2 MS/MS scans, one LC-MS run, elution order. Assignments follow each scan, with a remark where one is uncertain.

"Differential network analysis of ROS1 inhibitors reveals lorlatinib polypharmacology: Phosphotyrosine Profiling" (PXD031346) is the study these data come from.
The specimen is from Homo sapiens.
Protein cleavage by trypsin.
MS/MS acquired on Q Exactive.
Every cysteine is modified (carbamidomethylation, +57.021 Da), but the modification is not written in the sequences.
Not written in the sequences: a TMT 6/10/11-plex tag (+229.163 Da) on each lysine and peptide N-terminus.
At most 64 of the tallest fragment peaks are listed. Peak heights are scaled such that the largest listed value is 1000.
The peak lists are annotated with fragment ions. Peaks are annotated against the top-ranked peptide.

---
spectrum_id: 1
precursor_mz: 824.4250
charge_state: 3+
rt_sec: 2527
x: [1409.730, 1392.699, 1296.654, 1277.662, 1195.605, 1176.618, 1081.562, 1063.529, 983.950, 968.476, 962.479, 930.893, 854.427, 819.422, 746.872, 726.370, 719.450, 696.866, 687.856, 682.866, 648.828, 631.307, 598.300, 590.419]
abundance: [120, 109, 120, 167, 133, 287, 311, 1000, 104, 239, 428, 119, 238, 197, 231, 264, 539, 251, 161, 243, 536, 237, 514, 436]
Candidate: no confident match

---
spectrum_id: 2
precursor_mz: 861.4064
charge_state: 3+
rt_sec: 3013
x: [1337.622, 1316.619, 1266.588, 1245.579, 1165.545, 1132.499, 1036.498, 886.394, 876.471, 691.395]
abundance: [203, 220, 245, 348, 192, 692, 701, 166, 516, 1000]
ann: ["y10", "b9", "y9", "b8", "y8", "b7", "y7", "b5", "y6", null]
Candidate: EGLNY(ph)M(ox)VLATECGQGEEK (0.90)
Molecular formula: C100[13C]8H175N24[15N]2O40PS2
Matched intensity: 77%
Bond coverage: 7 of 17
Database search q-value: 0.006
Protein: Proto-oncogene tyrosine-protein kinase ROS (ROS1, P08922)
Organism: Homo sapiens